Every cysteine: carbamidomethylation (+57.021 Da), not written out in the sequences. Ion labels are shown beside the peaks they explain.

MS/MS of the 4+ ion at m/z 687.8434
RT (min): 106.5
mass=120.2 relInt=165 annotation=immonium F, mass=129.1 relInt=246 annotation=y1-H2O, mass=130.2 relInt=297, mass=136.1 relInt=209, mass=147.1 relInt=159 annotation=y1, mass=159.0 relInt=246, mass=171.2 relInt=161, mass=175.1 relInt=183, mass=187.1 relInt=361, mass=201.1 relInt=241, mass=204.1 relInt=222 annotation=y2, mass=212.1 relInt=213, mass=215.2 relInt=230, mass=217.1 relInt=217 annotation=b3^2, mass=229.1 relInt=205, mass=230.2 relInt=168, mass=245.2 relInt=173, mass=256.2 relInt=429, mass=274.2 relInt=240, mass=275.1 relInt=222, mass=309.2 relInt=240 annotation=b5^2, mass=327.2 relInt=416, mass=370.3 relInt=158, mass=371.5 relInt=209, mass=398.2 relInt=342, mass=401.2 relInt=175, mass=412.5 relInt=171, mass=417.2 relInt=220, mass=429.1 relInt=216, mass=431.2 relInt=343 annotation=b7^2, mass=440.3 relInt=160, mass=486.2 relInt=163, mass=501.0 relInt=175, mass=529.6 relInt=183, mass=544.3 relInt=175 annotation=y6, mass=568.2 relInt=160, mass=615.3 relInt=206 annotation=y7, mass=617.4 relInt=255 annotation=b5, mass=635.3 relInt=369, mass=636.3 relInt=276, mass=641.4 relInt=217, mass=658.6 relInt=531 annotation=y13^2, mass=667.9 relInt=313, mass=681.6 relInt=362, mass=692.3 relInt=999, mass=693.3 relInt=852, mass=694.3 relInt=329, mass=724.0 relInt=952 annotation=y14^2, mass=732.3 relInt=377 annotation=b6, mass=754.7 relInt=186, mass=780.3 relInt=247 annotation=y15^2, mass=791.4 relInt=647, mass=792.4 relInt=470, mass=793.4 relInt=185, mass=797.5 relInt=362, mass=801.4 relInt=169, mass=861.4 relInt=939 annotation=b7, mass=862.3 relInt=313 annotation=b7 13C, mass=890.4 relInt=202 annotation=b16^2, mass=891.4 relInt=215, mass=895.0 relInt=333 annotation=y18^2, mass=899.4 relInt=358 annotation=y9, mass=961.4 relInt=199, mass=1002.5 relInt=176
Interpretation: M(+15.99)REIADEVGATLMVDMAHFAGLVAGK, probability 99%
Calculated monoisotopic mass: 2747.3445 Da
Backbone bonds with an ion: 14 of 25
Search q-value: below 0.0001

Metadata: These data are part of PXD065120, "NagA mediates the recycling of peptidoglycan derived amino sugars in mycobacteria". The sample was prepared from Mycolicibacterium smegmatis. Sample conditions: material: whole cells; medium: Middlebrook 7H9; time: mid-exponential phase (OD600 0.8); genotype: nagA deletion mutant. Proteins were digested with trypsin. What were the spectra measured on? Orbitrap Fusion. Fragment m/z values are accurate only to about 0.5.